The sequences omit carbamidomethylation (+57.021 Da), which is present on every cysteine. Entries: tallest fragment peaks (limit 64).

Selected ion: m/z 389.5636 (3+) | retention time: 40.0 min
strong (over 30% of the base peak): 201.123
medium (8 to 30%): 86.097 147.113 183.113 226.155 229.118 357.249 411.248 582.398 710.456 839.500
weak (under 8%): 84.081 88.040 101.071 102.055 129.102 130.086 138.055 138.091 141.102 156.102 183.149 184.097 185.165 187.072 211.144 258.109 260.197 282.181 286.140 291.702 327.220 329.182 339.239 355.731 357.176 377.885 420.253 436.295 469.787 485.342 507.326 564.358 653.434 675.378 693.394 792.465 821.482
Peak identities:
* 84.08 = Imm-K-NH3
* 86.10 = Imm-L/I
* 88.04 = a1
* 102.06 = Imm-E
* 129.10 = y1-H2O
* 130.09 = y1-NH3
* 147.11 = y1
* 183.15 = int(PI-CO)
* 187.07 = int(EG)
* 201.12 = a2
* 211.14 = int(PI)
* 226.16 = int(PK)
* 229.12 = b2
* 258.11 = int(EGA)
* 260.20 = y2
* 286.14 = int(VEG)
* 291.70 = y5²⁺
* 327.22 = y6²⁺
* 339.24 = y3-H2O
* 355.73 = y7²⁺
* 357.18 = int(VEGA)
* 357.25 = y3
* 411.25 = y8-H2O²⁺
* 420.25 = y8²⁺
* 436.30 = int(PKPI)
* 469.79 = y9²⁺
* 485.34 = y4
* 582.40 = y5
* 653.43 = y6
* 710.46 = y7
* 821.48 = y8-H2O
* 839.50 = y8
Potential peptides:
- DLVEGAPKPIK 99%
Modifications: none
Monoisotopic mass: 1165.6707 Da
Backbone bonds with an ion: 9 of 10
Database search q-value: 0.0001
Source protein: Large ribosomal subunit protein bL12 (rplL, A0A3G8M2Y0)
Observed mass: 1165.669 Da
Order not shown by the fragments: D1-L2

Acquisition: The analysed material came from Methylocystis hydrogenophila. Proteins were subjected to digestion with trypsin. Acquisition was done on Q Exactive.